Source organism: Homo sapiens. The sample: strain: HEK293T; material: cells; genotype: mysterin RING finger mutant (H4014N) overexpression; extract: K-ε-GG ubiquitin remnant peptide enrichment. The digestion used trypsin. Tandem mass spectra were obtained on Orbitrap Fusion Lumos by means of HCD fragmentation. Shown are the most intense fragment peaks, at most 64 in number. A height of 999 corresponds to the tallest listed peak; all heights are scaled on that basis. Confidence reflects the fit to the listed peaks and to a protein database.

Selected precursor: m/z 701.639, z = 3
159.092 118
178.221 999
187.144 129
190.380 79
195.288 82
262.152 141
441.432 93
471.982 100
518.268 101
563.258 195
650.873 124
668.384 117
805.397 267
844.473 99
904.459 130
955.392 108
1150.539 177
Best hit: WEYC(+57.02)NSLDMVK(+114.04)WDSR - probable
Modified residues: carbamidomethylation on C4 and a diglycine remnant of ubiquitin on K11 | Formula: C91H131N25O29S2 | Share of listed intensity explained: 34% | Bonds covered: 5 of 14 | Precursor neutral mass: 2101.895 Da | Stretches of unproven order: W1-L7, D8-M9, W12-D13, S14-R15
Fragment matches: 262.15 is y2; 563.26 is y4; 805.40 is y5; 904.46 is y6; 1150.54 is y8; 159.09 is immonium W